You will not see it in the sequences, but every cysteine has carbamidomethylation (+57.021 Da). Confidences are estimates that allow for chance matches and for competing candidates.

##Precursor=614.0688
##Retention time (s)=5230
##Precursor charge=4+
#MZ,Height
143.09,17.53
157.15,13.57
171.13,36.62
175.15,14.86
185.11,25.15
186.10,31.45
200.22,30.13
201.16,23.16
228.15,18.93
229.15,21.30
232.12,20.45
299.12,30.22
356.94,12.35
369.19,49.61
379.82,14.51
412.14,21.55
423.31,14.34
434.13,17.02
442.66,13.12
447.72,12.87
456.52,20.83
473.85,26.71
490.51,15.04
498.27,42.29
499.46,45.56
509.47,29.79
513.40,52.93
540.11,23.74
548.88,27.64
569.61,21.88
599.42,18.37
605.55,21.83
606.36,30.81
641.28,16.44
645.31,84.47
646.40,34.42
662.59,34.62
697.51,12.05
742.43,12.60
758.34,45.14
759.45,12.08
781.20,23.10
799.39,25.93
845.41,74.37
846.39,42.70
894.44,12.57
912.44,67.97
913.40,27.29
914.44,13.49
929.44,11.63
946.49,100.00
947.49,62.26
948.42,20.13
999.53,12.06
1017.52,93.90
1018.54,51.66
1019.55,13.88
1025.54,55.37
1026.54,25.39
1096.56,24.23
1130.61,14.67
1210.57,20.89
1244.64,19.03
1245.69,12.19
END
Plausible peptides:
  LGGSSSHQSALLANLATSLFEHGR: confident
Mods: none
Formula: C105H169N33O35
Error: +0.1 ppm
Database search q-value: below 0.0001
From protein: Large ribosomal subunit protein bL17 (rplQ, A0QSL9)
Taxon: Mycolicibacterium smegmatis
Peak identities:
175.15	y1
232.12	y2
369.19	y3
185.11	y3²⁺
498.27	y4
645.31	y5
758.34	y6
379.82	y6²⁺
845.41	y7
423.31	y7²⁺
946.49	y8
473.85	y8²⁺
1017.52	y9
509.47	y9²⁺
1130.61	y10
1244.64	y11
171.13	b2
228.15	b3
912.44	b10
1025.54	b11
513.40	b11²⁺
605.55	b13²⁺
662.59	b14²⁺
157.15	y1-H2O
929.44	y8-NH3
999.53	y9-H2O
894.44	b10-H2O
143.09	a2
200.22	a3
646.40	y5 iso1
759.45	y6 iso1
846.39	y7 iso1
913.40	b10 iso1
947.49	y8 iso1
1018.54	y9 iso1
1245.69	y11 iso1

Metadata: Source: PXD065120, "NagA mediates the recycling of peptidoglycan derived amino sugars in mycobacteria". The specimen is from Mycolicibacterium smegmatis. Recorded for this sample: material: whole cells; medium: Middlebrook 7H9; time: mid-exponential phase (OD600 0.8); genotype: nagA deletion mutant. The digest was prepared with trypsin. Spectra were acquired on Orbitrap Fusion. Expect fragment mass errors of up to 0.5 m/z.